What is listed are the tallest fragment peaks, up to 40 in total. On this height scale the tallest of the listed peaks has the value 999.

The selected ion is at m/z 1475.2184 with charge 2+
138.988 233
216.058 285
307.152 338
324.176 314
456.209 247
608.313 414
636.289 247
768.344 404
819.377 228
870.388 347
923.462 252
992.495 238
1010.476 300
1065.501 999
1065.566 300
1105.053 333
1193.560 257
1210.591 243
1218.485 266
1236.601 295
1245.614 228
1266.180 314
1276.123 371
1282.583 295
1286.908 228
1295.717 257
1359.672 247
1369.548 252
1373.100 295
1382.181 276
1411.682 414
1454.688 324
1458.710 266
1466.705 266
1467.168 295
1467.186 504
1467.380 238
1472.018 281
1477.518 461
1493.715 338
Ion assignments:
* 608.313 = y6
* 768.344 = y7 +C[Carbamidomethyl]
* 1065.501 = y10 +PVT
* 1193.560 = y11 +Q
* 1454.688 = y14 +SSS
* 636.289 = b6
* 923.462 = b9 +SLS
* 1010.476 = b10 +S
* 1382.181 = b27²⁺
* 1105.053 = y22-H2O²⁺
* 456.209 = b5-NH3
* 819.377 = b8-NH3
* 1466.705 = precursor-NH3²⁺
Rank 1: QSSGLYSLSSVVSVTSSSQPVTC[Carbamidomethyl]NVAHPA (high)
Modified residues: carbamidomethylation on C23
Monoisotopic mass: 2948.4186 Da
Precursor mass error: +1.2 ppm
Intensity explained: 36%
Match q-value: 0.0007
Cleavage: one end was not made by the enzyme

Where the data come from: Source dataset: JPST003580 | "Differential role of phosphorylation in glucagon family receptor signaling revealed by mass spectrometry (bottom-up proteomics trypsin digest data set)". Sample source (organism): Homo sapiens. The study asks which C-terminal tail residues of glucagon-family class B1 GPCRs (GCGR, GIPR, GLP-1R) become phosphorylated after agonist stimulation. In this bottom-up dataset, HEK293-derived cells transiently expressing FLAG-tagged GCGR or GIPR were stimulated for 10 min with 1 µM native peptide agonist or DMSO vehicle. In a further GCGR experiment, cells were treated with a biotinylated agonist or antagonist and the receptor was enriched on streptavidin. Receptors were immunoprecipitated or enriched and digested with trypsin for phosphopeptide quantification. Proteins were proteolysed with trypsin.